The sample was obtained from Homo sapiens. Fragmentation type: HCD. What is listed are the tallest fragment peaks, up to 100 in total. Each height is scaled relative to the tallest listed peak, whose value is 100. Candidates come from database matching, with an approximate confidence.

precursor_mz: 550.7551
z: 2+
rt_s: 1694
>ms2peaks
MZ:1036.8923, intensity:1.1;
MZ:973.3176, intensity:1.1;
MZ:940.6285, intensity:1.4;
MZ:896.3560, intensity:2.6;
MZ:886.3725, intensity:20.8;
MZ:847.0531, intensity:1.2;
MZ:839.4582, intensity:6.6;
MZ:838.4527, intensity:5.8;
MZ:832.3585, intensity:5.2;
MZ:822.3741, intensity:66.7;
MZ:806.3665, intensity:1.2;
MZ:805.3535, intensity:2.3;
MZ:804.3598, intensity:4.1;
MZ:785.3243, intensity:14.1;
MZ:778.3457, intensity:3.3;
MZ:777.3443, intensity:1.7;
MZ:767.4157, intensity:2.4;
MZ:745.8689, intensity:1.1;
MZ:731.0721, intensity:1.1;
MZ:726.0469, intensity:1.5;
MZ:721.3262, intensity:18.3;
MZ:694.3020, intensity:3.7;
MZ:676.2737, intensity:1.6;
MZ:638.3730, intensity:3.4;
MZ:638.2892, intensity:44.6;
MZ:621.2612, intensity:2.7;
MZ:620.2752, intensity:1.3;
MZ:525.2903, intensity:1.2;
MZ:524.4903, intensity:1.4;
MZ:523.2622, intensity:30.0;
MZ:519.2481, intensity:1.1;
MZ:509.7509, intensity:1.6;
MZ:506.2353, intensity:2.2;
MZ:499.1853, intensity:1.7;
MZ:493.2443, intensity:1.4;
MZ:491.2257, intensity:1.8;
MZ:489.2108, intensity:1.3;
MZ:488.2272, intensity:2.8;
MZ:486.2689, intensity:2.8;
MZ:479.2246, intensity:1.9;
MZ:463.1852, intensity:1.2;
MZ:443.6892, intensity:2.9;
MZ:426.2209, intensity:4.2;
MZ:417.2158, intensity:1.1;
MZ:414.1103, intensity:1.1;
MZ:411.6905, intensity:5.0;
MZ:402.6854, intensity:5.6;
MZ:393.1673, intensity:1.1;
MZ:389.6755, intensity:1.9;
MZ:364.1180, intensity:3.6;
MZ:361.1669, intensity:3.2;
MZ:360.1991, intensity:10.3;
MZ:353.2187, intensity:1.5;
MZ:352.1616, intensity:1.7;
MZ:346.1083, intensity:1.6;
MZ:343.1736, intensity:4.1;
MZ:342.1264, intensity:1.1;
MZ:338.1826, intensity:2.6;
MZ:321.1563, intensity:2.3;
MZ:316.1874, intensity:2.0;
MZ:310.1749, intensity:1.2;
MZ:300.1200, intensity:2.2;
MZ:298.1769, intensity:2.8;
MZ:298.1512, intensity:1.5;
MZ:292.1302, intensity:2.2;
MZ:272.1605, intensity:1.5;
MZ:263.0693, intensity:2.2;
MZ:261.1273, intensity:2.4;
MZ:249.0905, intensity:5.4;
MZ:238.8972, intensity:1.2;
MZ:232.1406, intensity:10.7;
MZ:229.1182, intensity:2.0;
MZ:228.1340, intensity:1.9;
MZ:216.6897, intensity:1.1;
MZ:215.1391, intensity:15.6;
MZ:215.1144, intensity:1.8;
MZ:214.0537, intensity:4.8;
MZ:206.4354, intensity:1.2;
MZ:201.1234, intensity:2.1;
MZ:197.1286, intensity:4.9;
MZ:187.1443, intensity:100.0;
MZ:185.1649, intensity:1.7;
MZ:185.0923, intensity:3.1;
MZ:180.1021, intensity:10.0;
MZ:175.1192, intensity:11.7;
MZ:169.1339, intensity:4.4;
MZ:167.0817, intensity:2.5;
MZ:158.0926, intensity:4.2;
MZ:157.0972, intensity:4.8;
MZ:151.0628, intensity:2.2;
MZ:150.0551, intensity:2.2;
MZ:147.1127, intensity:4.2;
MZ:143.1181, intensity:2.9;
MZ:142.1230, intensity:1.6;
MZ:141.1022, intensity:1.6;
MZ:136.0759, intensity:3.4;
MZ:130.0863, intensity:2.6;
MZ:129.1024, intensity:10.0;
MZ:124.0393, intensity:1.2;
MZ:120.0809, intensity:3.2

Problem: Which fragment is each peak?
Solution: 175.1192 y1, 232.1406 y2, 360.1991 y3, 523.2622 y4, 638.2892 y5, 785.3243 y6, 393.1673 y6^2, 886.3725 y7, 443.6892 y7^2, 215.1391 b2, 316.1874 b3, 158.0926 y1-NH3, 215.1144 y2-NH3, 343.1736 y3-NH3, 506.2353 y4-NH3, 620.2752 y5-H2O, 621.2612 y5-NH3, 721.3262 y6-CH4SO, 361.1669 y6-CH4SO^2, 822.3741 y7-CH4SO, 411.6905 y7-CH4SO^2, 491.2257 y8-H2O^2, 197.1286 b2-H2O, 298.1769 b3-H2O, 187.1443 a2, 249.0905 internal TM[Oxidation], 263.0693 internal M[Oxidation]D, 292.1302 internal YQ, 346.1083 internal TM[Oxidation]D-H2O, 364.1180 internal TM[Oxidation]D, 136.0759 imm(Y)

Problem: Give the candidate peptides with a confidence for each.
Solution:
1) TLTM[Oxidation]DYQGR | 99%

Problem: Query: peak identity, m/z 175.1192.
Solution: At m/z 175.1192: y1, corresponding to the last residue (R), charge 1+.

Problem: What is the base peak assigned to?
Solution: The ion a2 gives the peak at m/z 187.1443; it corresponds to the first 2 residues (TL), charge 1+, minus CO.